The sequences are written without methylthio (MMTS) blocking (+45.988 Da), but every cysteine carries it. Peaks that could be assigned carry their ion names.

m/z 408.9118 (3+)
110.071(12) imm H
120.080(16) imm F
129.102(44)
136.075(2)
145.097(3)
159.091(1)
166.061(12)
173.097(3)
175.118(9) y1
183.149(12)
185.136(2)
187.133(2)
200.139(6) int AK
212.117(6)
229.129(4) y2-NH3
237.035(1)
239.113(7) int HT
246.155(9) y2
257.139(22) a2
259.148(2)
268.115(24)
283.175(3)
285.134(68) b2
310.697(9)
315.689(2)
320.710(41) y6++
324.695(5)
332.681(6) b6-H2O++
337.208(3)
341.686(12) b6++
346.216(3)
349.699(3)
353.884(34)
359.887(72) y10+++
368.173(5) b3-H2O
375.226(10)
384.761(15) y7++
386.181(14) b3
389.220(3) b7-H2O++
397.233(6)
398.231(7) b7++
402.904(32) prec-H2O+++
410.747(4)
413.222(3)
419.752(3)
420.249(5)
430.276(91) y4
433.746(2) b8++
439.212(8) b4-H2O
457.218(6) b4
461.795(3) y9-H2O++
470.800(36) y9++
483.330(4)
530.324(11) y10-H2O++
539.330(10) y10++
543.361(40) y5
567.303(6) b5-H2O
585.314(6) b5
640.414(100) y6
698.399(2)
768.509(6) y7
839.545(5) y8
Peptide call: FHTAKPLALAR
Estimated probability: 99%
Intensity explained: 76%
Neutral mass: 1223.714 Da

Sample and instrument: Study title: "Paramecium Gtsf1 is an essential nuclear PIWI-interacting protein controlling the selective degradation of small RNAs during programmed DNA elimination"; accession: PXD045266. organism=Paramecium triaurelia. The proteins were cleaved with trypsin. Tandem mass spectra were obtained on LTQ Orbitrap Elite.